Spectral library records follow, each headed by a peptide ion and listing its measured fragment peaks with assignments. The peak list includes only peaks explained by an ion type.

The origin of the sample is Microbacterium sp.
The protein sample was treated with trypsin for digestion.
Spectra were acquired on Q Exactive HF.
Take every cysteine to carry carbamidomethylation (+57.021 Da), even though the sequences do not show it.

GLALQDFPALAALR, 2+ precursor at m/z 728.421
120.081 : 19 Imm-F
143.117 : 28 a2
157.133 : 17 int(LA-CO)
171.113 : 71 b2
175.119 : 16 y1
185.129 : 22 int(LA)
242.150 : 100 b3
244.093 : 19 int(QD)
359.239 : 6 y3
391.163 : 5 int(QDF)
430.280 : 7 y4
711.454 : 77 y7
858.522 : 54 y8
973.545 : 55 y9
1084.577 : 5 y10-NH3
1101.601 : 53 y10
1214.679 : 16 y11
Reliability: 99%

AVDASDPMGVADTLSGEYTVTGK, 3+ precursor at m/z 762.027
159.077 : 18 int(AS)
171.113 : 59 b2
173.129 : 10 int(LS-CO)
187.071 : 32 int(DA)
199.072 : 9 int(DT-H2O)
201.105 : 10 int(PM-CO)
201.124 : 11 int(LS)
204.134 : 34 y2
215.102 : 6 int(VD)
217.082 : 6 int(DT)
229.100 : 13 int(PM)
256.093 : 7 int(DAS-H2O)
270.108 : 19 int(ADT-H2O)
274.104 : 22 int(DAS)
286.142 : 56 b3
288.119 : 11 int(ADT)
305.182 : 72 y3
343.160 : 4 int(GVAD)
385.190 : 19 int(PMGV)
389.129 : 15 int(DASD)
404.252 : 24 y4
444.210 : 9 b5
456.227 : 14 int(PMGVA)
505.298 : 21 y5
541.227 : 10 b6-H2O
559.237 : 14 b6
571.256 : 28 int(PMGVAD)
668.363 : 21 y6
787.325 : 11 b8
797.407 : 13 y7
826.340 : 6 b9-H2O
844.344 : 33 b9
854.425 : 56 y8
923.436 : 4 y9-H2O
925.422 : 8 b10-H2O
941.459 : 100 y9
943.427 : 24 b10
1014.450 : 4 b11
1054.548 : 18 y10
1155.583 : 10 y11
1212.525 : 6 b13-H2O
1270.609 : 11 y12
1323.634 : 8 y13-H2O
1341.662 : 12 y13
1342.654 : 14 y13 isotope
Reliability: 99%